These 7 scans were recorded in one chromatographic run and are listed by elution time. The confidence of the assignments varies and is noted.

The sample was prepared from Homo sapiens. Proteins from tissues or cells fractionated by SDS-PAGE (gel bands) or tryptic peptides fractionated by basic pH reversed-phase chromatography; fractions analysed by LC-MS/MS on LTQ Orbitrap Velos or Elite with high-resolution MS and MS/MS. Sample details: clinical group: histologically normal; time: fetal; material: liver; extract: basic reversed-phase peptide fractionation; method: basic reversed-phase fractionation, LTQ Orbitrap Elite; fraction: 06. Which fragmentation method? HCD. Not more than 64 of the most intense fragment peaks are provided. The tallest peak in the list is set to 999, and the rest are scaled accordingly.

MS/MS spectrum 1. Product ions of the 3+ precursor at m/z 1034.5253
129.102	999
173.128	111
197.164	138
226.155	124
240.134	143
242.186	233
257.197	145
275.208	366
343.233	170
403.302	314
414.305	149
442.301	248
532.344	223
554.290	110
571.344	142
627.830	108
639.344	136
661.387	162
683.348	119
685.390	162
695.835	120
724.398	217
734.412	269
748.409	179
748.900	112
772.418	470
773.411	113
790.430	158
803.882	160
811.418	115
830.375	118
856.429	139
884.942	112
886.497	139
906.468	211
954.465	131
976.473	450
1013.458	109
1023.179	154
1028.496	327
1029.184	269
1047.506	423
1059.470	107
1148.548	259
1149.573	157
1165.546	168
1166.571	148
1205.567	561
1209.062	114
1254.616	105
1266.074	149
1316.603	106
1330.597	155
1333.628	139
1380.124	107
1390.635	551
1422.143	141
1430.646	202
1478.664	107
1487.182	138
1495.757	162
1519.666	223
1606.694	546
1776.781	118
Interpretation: KLTVENSPKQEAGISEGQGTAGEEEEKKK - confident
Precursor neutral mass: 3100.554 Da
Annotation:
* 129.102 = y1-H2O
* 242.186 = b2
* 257.197 = y2-H2O
* 275.208 = y2
* 343.233 = b3
* 403.302 = y3
* 414.305 = a4
* 442.301 = b4
* 532.344 = y4
* 554.290 = internal PKQEA
* 571.344 = b5
* 661.387 = y5
* 683.348 = b13-NH3 2+
* 685.390 = b6
* 748.409 = b14 2+
* 772.418 = b7
* 790.430 = y6
* 803.882 = y15 2+

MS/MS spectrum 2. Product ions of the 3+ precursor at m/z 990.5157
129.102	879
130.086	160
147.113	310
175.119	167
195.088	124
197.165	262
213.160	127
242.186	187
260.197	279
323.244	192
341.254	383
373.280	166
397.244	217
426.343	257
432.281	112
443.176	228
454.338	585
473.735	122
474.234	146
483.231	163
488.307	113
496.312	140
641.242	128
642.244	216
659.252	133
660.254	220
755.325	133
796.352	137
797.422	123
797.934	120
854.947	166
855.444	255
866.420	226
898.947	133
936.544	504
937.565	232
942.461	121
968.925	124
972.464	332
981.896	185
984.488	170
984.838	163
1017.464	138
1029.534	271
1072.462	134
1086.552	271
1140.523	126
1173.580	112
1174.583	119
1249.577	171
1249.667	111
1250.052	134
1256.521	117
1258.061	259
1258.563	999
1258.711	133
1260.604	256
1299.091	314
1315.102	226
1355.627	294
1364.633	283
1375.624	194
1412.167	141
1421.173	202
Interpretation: KLVIPNRDPTDESKDSSGPAN[+0.9840]STADLLK - possible or KLVIPNRDPTDESKDSSGPANSTADLLK selected as M+1 - possible or KLVIPN[+0.9840]RDPTDESKDSSGPANSTADLLK - unlikely
Precursor neutral mass: 2968.525 Da
Annotation (first sequence):
* 129.102 = y1-H2O
* 130.086 = y1-NH3
* 147.113 = y1
* 242.186 = b2
* 260.197 = y2
* 323.244 = b3-H2O
* 341.254 = b3
* 373.280 = y3
* 426.343 = a4
* 443.176 = internal PTDE
* 454.338 = b4
* 483.231 = internal PNRD
* 488.307 = y4
* 854.947 = b15 2+
* 855.444 = b15 2+ M+1
* 984.838 = precursor-NH3 3+
* 1174.583 = y12
* 1249.577 = y24-H2O 2+

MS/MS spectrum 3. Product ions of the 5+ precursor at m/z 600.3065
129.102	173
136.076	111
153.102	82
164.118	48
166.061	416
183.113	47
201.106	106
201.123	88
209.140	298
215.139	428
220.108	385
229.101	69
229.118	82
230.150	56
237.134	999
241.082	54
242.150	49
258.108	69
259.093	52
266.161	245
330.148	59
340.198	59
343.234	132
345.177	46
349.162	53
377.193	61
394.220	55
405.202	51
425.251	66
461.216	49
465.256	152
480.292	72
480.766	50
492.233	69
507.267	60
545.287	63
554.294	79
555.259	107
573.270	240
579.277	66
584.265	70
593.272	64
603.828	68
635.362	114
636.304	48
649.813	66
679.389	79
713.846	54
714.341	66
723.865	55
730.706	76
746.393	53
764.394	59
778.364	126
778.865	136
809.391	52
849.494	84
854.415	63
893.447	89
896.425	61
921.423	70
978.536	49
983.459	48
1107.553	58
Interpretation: VHPMTKDPGGHYTLQEVEEGLAQHKPV - probable
Precursor neutral mass: 2996.496 Da
Annotation:
* 136.076 = Y immonium
* 201.106 = internal PM-CO
* 201.123 = internal EV-CO
* 209.140 = a2
* 215.139 = y2
* 229.101 = internal PM
* 229.118 = internal EV
* 230.150 = internal TK
* 237.134 = b2
* 241.082 = internal EE-H2O
* 242.150 = internal LQ
* 258.108 = internal QE
* 259.093 = internal EE
* 266.161 = internal HK
* 330.148 = internal PMT
* 340.198 = y6 2+
* 343.234 = y3
* 345.177 = internal TKD
* 349.162 = internal PGGH
* 394.220 = internal QHK
* 405.202 = b7 2+
* 425.251 = y8 2+
* 465.256 = internal AQHK
* 480.292 = y4
* 480.766 = y9-H2O 2+
* 545.287 = y10-H2O 2+
* 554.294 = y10 2+
* 573.270 = internal PMTKD
* 579.277 = b11 2+
* 603.828 = y11 2+
* 679.389 = y6
* 723.865 = y13-NH3 2+
* 809.391 = b7
* 849.494 = y8
* 896.425 = b16 2+
* 978.536 = y9

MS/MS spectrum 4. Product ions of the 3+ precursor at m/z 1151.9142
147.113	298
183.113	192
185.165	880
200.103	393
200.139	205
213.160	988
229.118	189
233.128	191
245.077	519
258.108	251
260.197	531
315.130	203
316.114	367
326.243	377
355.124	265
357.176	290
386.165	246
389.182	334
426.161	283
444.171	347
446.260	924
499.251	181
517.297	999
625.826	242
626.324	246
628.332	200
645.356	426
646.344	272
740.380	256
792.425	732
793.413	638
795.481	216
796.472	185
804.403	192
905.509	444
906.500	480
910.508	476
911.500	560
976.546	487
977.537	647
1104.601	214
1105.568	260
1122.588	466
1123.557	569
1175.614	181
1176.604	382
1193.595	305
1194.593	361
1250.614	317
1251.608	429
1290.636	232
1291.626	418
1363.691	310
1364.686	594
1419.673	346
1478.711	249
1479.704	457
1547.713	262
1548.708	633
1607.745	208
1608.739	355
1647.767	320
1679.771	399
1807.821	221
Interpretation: VLLQANRDPDAGIDEAQVEQDAQALFQAGELK selected as M+1 - possible or VLLQANRDPDAGIDEAQVEQ[+0.9840]DAQALFQAGELK - unlikely or VLLQANRDPDAGIDEAQ[+0.9840]VEQDAQALFQAGELK - unlikely
Precursor neutral mass: 3452.721 Da (M+1 peak)
Annotation (first sequence):
* 147.113 = y1
* 185.165 = a2
* 200.103 = internal QA
* 213.160 = b2
* 229.118 = internal ID
* 245.077 = internal DE
* 258.108 = internal EQ
* 260.197 = y2
* 315.130 = internal QDA
* 316.114 = internal DEA
* 326.243 = b3
* 357.176 = internal QVE
* 386.165 = internal DAQA
* 444.171 = internal DEAQ
* 446.260 = y4
* 517.297 = y5
* 625.826 = b12 2+
* 626.324 = b12 2+ M+1
* 628.332 = y6-NH3
* 645.356 = y6
* 792.425 = y7
* 795.481 = b7
* 804.403 = b15 2+
* 905.509 = y8
* 910.508 = b8
* 976.546 = y9
* 1104.601 = y10
* 1105.568 = b10-NH3
* 1122.588 = b10
* 1175.614 = b11-H2O
* 1176.604 = b11-NH3

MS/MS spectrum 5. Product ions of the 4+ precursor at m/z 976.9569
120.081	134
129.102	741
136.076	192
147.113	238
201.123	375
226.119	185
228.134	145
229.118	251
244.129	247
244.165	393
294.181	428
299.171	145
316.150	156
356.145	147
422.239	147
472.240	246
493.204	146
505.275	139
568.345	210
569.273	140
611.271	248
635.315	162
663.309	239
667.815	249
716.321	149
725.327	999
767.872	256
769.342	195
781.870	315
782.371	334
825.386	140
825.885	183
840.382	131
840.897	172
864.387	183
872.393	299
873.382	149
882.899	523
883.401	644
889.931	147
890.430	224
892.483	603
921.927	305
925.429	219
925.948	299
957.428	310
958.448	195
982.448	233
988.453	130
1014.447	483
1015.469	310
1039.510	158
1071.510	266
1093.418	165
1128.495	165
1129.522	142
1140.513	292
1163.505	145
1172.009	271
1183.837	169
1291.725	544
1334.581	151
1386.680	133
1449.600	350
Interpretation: LDKDALRDEYDDLSDLNAVQMESVREWEM[+15.9949]QFK - likely or LDKDALRDEYDDLSDLNAVQM[+15.9949]ESVREWEMQFK - unlikely
Positional isomers that this scan does not fully resolve.
Precursor neutral mass: 3903.798 Da
Annotation (first sequence):
* 120.081 = F immonium
* 129.102 = y1-H2O
* 136.076 = Y immonium
* 147.113 = y1
* 201.123 = a2
* 229.118 = b2
* 294.181 = y2
* 299.171 = internal LNA
* 316.150 = internal DLS
* 422.239 = y3
* 472.240 = b4
* 505.275 = y4-CH4SO
* 569.273 = y4
* 667.815 = b11 2+
* 716.321 = b12-H2O 2+
* 725.327 = b12 2+
* 781.870 = b13 2+
* 782.371 = b13 2+ M+1
* 825.386 = b14 2+
* 825.885 = b14 2+ M+1
* 872.393 = y13 2+
* 882.899 = b15 2+
* 883.401 = b15 2+ M+1
* 889.931 = y14-CH4SO 2+
* 890.430 = y14-CH4SO 2+ M+1
* 921.927 = y14 2+
* 1039.510 = b9-NH3

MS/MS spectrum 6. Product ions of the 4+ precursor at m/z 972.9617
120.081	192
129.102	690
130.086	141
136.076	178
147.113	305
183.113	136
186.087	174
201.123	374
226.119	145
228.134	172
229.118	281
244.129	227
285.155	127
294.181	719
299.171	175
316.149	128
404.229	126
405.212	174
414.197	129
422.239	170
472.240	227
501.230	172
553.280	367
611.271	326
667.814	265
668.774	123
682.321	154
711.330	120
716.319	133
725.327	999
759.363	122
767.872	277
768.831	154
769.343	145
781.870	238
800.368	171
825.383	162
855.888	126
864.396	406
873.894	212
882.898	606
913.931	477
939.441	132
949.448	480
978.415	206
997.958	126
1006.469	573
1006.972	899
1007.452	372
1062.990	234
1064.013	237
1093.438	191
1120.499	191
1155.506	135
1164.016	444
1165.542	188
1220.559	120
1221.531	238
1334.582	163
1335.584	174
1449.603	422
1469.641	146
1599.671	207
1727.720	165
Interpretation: LDKDALRDEYDDLSDLNAVQMESVREWEMQFK - confident
Precursor neutral mass: 3887.818 Da
Annotation:
* 120.081 = F immonium
* 129.102 = y1-H2O
* 130.086 = y1-NH3
* 136.076 = Y immonium
* 147.113 = y1
* 186.087 = internal NA
* 201.123 = a2
* 228.134 = internal LN
* 229.118 = b2
* 244.129 = internal DK
* 285.155 = internal NAV
* 294.181 = y2
* 299.171 = internal LNA
* 316.149 = internal DLS
* 404.229 = y3-H2O
* 405.212 = y3-NH3
* 414.197 = internal DLNA
* 422.239 = y3
* 472.240 = b4
* 553.280 = y4
* 667.814 = b11 2+
* 682.321 = y5
* 716.319 = b12-H2O 2+
* 725.327 = b12 2+
* 781.870 = b13 2+
* 800.368 = y12 2+
* 825.383 = b14 2+
* 855.888 = y13-NH3 2+
* 864.396 = y13 2+
* 873.894 = b15-H2O 2+
* 882.898 = b15 2+
* 913.931 = y14 2+
* 939.441 = b16 2+
* 949.448 = y15 2+
* 997.958 = y16-NH3 2+
* 1006.469 = y16 2+
* 1006.972 = y16 2+ M+1

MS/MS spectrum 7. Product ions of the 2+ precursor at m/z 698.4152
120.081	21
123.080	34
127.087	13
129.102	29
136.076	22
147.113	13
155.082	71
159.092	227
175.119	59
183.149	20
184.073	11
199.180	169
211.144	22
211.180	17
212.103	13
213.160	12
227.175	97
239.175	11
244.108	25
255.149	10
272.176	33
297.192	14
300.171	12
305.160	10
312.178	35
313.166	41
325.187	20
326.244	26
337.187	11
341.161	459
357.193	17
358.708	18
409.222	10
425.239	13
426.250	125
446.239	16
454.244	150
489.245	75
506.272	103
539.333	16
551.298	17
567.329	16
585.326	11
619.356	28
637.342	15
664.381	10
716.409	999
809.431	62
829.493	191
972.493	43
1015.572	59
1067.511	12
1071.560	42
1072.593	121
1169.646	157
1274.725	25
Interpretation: LLPGWLPLPSFR - confident
Precursor neutral mass: 1394.816 Da
Annotation:
* 120.081 = F immonium
* 127.087 = internal PG-CO
* 155.082 = internal PG
* 159.092 = W immonium
* 175.119 = y1
* 183.149 = internal LP-CO
* 199.180 = a2
* 211.144 = internal LP
* 227.175 = b2
* 244.108 = internal GW
* 272.176 = internal WL-CO
* 300.171 = internal WL
* 305.160 = y2-NH3
* 341.161 = internal PGW
* 357.193 = internal GWL
* 358.708 = y6 2+
* 409.222 = y3
* 454.244 = internal LPGW
* 489.245 = y4-NH3
* 506.272 = y4
* 539.333 = a5
* 551.298 = internal PGWLP
* 567.329 = b5
* 585.326 = y10 2+
* 619.356 = y5
* 664.381 = internal PGWLPL
* 716.409 = y6
* 829.493 = y7
* 1015.572 = y8
* 1072.593 = y9
* 1169.646 = y10